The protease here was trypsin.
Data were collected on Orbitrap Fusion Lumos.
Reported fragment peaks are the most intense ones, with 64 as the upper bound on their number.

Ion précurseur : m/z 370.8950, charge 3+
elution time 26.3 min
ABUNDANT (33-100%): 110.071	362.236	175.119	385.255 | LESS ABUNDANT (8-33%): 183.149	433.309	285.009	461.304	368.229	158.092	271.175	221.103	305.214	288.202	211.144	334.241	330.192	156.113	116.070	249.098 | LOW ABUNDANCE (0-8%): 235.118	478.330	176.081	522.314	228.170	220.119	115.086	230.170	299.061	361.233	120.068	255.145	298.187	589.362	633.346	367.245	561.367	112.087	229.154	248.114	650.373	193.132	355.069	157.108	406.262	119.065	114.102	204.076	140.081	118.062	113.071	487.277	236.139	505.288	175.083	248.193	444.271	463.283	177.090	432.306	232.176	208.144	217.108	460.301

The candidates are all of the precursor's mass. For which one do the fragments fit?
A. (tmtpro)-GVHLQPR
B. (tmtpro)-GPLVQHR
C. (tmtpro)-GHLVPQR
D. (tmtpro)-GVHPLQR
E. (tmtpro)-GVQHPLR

E = (tmtpro)-GVQHPLR. b and y ions that find a matching peak: 4 for A, 2 for B, 2 for C, 4 for D and 9 for E.

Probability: 99%
Assigned peaks: 110.071 = imm(H) | 112.087 = imm(R-NH3) | 157.108 = y1-H2O | 158.092 = y1-NH3 | 175.119 = y1 | 183.149 = int PL-CO | 193.132 = y3++ | 211.144 = int PL | 235.118 = int HP | 271.175 = y2-NH3 | 288.202 = y2 | 305.214 = intact tag | 334.241 = a1 | 362.236 = b1 | 367.245 = y3-H2O | 368.229 = y3-NH3 | 385.255 = y3 | 433.309 = a2 | 461.304 = b2 | 505.288 = y4-NH3 | 522.314 = y4 | 561.367 = a3 | 589.362 = b3 | 633.346 = y5-NH3 | 650.373 = y5